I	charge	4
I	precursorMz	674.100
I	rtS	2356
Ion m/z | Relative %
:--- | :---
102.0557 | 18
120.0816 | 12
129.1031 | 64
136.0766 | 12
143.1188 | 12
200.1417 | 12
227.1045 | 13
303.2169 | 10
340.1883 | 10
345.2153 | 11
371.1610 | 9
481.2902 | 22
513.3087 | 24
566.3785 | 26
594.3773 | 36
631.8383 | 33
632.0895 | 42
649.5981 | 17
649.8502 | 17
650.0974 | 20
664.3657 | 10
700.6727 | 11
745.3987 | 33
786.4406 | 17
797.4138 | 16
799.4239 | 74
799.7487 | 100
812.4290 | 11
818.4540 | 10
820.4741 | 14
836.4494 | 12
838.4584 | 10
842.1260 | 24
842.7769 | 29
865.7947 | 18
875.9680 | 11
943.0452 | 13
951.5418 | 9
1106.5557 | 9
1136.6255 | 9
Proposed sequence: RGPIGIPELIDFEDESLETYGKSK (weak, 60%)
Measured neutral mass: 2692.371 Da
Ion assignments: y(7) at 812.4290; y(18)+++ at 700.6727; b(5) at 481.2902; b(6) at 594.3773; b(8) at 820.4741; y(1)-H2O at 129.1031; y(3)-NH3 at 345.2153; a(6) at 566.3785; E immonium at 102.0557; F immonium at 120.0816; Y immonium at 136.0766

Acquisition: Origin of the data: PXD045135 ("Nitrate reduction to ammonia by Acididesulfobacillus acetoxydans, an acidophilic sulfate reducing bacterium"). Material from Acididesulfobacillus acetoxydans was analysed. The sample: strain: DSM 29876; material: cells; medium: anoxic basal medium with glycerol and yeast extract; time: mid-exponential phase; treatment: sulfate as electron acceptor (20 mM sulfate). Digestion of the proteins employed trypsin. Recorded with HCD fragmentation (instrument: Orbitrap Exploris 480).